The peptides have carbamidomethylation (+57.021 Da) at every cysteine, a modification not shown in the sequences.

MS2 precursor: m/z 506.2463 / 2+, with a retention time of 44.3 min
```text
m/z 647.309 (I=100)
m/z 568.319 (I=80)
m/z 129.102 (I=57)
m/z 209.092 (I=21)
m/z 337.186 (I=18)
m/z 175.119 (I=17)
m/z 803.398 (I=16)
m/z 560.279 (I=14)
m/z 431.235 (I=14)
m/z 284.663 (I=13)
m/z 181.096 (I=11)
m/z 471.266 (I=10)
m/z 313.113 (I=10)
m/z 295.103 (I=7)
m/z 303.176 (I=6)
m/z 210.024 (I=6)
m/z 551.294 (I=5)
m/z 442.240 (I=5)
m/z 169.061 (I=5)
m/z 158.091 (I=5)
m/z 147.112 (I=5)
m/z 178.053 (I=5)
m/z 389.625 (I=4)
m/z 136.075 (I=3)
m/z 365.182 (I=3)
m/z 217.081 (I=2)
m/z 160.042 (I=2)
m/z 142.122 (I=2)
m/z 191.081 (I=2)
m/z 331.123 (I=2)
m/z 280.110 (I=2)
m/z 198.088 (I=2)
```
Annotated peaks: 175.119 y(1)+ | 303.176 y(2)+ | 431.235 y(3)+ | 560.279 y(4)+ | 647.309 y(5)+ | 803.398 y(7)+ | 209.092 b(2)+ | 365.182 b(4)+ | 158.091 y(1)-NH3+ | 191.081 b(2)-H2O+ | 181.096 a(2)+ | 337.186 a(4)+ | 217.081 SE internal
Candidates, best first:
  (pyro)-QPGVSEQQR (near certain)
Formula: C41H66N14O16 | Theoretical neutral mass: 1010.4781 Da | Bonds covered: 6 of 8 | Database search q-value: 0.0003 | Source protein: Metastasis-associated protein MTA2 (MTA2, O94776) | Position in protein: 72-80 | Species: Homo sapiens

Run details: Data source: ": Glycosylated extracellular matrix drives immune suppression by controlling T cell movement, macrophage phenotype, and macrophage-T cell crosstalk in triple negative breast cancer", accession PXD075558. Sampled organism(s): Homo sapiens. The digest was prepared with trypsin. Data were collected on Q Exactive.